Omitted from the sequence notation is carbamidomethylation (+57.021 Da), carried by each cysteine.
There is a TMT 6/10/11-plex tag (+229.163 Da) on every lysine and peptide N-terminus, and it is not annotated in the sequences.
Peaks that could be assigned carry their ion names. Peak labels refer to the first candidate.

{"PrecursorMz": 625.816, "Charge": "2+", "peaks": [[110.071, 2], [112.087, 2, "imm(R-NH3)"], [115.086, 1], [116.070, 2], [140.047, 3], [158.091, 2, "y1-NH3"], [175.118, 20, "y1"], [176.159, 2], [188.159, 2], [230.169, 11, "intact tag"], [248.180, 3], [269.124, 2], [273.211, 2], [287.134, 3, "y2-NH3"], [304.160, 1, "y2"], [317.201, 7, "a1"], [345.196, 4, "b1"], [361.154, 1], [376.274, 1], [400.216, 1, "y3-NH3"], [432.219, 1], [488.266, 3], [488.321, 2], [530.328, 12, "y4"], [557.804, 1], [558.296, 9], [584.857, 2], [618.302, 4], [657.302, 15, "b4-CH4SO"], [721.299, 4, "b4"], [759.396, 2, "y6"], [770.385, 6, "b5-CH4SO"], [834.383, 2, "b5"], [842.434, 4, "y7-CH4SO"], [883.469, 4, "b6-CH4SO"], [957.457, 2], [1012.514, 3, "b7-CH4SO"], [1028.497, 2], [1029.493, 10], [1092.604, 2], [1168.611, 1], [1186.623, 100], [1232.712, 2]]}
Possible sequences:
  DM(+15.99)NDIIER (0.99)
Mods: oxidation on M2
Molecular formula: C48[13C]4H88N13[15N]O19S
Theoretical neutral mass: 1249.6175 Da
Explained intensity: 39%
Backbone bonds with an ion: 6 of 7
Order not shown by the fragments: N3-D4

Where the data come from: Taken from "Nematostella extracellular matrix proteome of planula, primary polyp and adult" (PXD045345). Organism(s): Nematostella vectensis. Sample details: material: decellularized mesoglea (extracellular matrix). Peptides were generated by digestion with trypsin. Acquired on Q Exactive.